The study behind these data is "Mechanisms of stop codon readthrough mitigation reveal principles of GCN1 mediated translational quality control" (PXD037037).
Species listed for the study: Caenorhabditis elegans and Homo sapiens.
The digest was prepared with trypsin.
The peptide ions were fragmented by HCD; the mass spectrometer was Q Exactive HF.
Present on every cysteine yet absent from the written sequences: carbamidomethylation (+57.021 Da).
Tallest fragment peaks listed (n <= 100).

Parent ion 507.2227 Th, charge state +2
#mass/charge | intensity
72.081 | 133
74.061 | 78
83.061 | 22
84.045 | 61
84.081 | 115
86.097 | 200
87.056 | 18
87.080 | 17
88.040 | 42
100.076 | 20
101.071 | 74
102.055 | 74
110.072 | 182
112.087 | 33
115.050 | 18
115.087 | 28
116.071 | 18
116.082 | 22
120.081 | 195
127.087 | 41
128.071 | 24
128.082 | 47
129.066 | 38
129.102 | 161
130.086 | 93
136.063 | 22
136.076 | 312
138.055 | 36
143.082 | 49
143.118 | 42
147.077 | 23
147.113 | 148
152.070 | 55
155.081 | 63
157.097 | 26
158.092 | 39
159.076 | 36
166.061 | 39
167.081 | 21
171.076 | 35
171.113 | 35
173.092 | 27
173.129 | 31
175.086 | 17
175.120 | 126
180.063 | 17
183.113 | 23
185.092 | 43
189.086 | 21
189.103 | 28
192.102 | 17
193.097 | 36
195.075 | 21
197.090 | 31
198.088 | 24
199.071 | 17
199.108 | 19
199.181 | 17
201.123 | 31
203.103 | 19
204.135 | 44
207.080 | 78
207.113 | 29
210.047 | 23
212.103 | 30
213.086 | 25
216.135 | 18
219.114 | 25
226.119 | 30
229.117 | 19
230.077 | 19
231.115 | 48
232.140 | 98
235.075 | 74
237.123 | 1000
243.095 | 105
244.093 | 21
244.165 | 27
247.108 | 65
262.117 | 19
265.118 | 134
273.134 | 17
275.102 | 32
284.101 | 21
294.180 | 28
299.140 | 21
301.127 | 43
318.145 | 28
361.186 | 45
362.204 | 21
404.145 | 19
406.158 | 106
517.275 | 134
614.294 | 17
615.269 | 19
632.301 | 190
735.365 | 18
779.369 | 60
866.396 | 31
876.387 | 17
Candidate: M(+15.99)SFN(+0.98)GVEGR (high)
Modifications: oxidation on M1 and deamidation on N4 | Molecular formula: C41H64N12O16S | Error: +2.4 ppm | Matched intensity: 24% | Bonds covered: 7 of 8 | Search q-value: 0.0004 | Protein match: Fatty acid-binding protein homolog 1 (lbp-1, Q20223) | Position in protein: 144-152 | Protein's organism: Caenorhabditis elegans | Precursor neutral mass: 1012.431 Da | Residues whose order the peaks leave open: G5-V6
What each peak is:
m/z 72.081: imm. V
m/z 84.045: imm. E-H2O
m/z 102.055: imm. E
m/z 112.087: imm. R-NH3
m/z 120.081: imm. F
m/z 158.092: y1-NH3
m/z 171.076: b2-CH4SO
m/z 175.120: y1
m/z 207.080: a2
m/z 232.140: y2
m/z 235.075: b2
m/z 318.145: b3-CH4SO
m/z 361.186: y3
m/z 517.275: y5
m/z 614.294: y6-H2O
m/z 615.269: y6-NH3
m/z 632.301: y6
m/z 779.369: y7
m/z 866.396: y8